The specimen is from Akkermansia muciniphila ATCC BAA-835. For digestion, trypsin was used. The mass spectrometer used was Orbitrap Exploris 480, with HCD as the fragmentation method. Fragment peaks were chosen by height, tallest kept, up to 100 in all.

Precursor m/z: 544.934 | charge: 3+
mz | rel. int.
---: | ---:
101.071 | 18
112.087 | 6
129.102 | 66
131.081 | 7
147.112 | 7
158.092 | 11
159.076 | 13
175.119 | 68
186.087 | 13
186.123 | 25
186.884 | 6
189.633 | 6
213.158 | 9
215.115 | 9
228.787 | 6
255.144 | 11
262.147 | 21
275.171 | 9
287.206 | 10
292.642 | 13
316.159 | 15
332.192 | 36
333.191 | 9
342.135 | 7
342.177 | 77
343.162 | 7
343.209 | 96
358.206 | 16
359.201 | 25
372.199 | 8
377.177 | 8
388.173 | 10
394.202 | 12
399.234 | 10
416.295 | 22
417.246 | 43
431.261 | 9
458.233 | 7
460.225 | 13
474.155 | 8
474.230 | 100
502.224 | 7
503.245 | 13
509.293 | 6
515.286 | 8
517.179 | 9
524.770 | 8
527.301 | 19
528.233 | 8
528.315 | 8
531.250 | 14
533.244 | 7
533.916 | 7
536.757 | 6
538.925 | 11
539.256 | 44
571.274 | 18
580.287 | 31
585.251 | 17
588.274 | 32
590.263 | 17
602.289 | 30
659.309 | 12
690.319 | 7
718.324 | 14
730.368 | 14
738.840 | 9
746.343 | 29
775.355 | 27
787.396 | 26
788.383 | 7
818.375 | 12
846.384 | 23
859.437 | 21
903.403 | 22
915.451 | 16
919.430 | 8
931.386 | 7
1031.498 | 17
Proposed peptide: RNTMSQGAGKQPSDR (near certain)
Modified residues: none; Chemical formula: C63H109N25O24S; Calculated monoisotopic mass: 1631.7798 Da; Matched intensity: 42%; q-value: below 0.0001; Protein: Tetratricopeptide TPR_2 repeat protein (Amuc_0544, B2UP12); Residues: 995-1009; Precursor neutral mass: 1631.780 Da
Peak annotations: 175.119 [y(1) +R] | 377.177 [y(3) +SD] | 474.230 [y(4) +P] | 602.289 [y(5) +Q] | 730.368 [y(6) +K] | 787.396 [y(7) +G] | 394.202 [y(7)++] | 915.451 [y(9) +GA] | 458.233 [y(9)++] | 738.840 [y(14)++] | 372.199 [b(3) +RNT] | 503.245 [b(4) +M] | 590.263 [b(5) +S] | 718.324 [b(6) +Q] | 775.355 [b(7) +G] | 388.173 [b(7)++] | 846.384 [b(8) +A] | 903.403 [b(9) +G] | 1031.498 [b(10) +K] | 580.287 [b(11)++ +Q] | 158.092 [y(1)-NH3] | 585.251 [y(5)-NH3] | 292.642 [y(5)-H2O++] | 571.274 [b(11)-H2O++] | 538.925 [parent-H2O+++] | 539.256 [parent-NH3+++] | 186.087 [internal GAG] | 101.071 [Q immonium] | 112.087 [R-NH3 immonium]